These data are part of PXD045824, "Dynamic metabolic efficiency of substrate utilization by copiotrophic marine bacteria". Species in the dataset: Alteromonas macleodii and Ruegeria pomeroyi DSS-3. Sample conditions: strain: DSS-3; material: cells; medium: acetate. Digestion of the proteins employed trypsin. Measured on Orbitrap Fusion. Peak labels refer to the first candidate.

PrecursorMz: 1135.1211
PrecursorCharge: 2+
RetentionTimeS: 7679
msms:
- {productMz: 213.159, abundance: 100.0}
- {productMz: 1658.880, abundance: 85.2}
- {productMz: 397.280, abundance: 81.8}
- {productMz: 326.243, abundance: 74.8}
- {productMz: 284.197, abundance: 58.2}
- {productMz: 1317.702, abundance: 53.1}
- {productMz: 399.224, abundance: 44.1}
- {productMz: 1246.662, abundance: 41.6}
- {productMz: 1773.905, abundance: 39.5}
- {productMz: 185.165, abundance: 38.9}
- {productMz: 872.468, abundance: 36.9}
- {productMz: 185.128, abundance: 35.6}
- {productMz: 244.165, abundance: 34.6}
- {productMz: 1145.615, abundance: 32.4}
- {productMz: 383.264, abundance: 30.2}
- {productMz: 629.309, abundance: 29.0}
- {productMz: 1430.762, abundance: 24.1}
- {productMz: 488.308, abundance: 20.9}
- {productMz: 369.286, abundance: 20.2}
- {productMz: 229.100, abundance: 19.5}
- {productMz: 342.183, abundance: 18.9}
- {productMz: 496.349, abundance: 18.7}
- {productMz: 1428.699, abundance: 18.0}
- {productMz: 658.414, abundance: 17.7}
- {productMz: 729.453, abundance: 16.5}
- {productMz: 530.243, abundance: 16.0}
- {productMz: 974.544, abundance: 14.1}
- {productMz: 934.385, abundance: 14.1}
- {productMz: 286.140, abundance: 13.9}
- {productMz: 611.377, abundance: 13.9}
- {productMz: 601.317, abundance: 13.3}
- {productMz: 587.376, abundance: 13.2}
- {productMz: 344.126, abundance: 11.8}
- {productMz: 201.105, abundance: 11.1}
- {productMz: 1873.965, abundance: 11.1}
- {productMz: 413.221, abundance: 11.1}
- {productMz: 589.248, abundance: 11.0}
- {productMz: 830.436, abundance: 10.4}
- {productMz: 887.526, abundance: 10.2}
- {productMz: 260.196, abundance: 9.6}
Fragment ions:
213.16: b2
1658.88: y17
397.28: b4
326.24: b3
284.20: VIA internal
1317.70: y14
399.22: IAVD internal
1246.66: y13
1773.91: y18
185.17: a2
185.13: IA internal
1145.62: y12
383.26: VIAV internal
488.31: y4
369.29: a4
229.10: PM internal
342.18: PML internal
496.35: b5
658.41: y6
729.45: y7
974.54: y10
286.14: AVD internal
611.38: b6
587.38: y5
344.13: DPM internal
201.11: PM-CO internal
413.22: PMLA internal
887.53: y9
260.20: y2
Sequences that fit: {"LVIAVDPMLATGNSSAAAVDLLK": 0.99}
Calculated monoisotopic mass: 2268.2399 Da | Explained intensity: 81% | Backbone bonds with an ion: 15 of 22 | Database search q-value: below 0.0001 | Protein match: Uracil phosphoribosyltransferase (upp, Q5LPC2) | Location: 127-149 | Organism: Ruegeria pomeroyi